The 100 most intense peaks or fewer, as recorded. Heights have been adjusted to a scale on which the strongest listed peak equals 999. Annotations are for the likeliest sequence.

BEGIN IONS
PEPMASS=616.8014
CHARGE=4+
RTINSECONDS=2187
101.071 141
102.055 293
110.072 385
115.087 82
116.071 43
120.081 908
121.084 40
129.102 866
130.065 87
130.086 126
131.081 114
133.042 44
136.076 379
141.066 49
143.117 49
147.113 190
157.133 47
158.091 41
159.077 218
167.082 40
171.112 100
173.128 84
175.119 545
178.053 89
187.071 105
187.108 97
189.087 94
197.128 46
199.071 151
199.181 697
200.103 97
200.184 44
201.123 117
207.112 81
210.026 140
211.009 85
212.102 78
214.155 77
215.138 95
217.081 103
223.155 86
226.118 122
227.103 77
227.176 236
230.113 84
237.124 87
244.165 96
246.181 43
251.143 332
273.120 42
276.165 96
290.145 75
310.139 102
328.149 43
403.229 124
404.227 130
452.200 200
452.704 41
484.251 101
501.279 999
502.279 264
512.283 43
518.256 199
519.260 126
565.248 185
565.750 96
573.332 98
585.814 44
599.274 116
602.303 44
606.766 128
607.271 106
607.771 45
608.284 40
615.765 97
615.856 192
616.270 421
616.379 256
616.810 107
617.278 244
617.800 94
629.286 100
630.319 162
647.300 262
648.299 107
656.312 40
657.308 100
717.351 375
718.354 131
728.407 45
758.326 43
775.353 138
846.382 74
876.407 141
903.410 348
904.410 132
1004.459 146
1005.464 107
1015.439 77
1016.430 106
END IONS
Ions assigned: {"175.12": "y1", "276.17": "y2", "404.23": "y3", "501.28": "y4", "251.14": "y4++", "630.32": "y5", "717.35": "y6", "846.38": "y7", "903.41": "y8", "1004.46": "y9", "227.18": "b2", "158.09": "y1-NH3", "484.25": "y4-NH3", "199.18": "a2", "273.12": "int(SAN)", "101.07": "imm(Q)", "102.06": "imm(E)", "133.04": "imm(C(cam))", "200.18": "a2 M+1", "502.28": "y4 M+1", "718.35": "y6 M+1", "904.41": "y8 M+1", "1005.46": "y9 M+1"}
Likeliest peptide: IISANGC(+57.02)KVDNSSLTGESEPQTR isolated at M+1
Estimated probability: 0.90
Other candidates: none
Chemical formula: C99H167N31O40S; Calculated monoisotopic mass: 2462.1707 Da; Bonds covered: 10 of 22; Protein: Sodium/potassium-transporting ATPase subunit alpha-1 (ATP1A1, P05023); Protein's organism: Homo sapiens; Neutral mass: 2463.176 Da (M+1 peak); Order not shown by the fragments: S3-L14

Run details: The sample was sourced from Homo sapiens. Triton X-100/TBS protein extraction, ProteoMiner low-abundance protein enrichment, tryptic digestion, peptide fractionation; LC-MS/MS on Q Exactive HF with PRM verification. The sample: material: colon tissue; method: LC-MS/MS, Q Exactive HF. The peptides result from digestion with trypsin. Fragmented by HCD.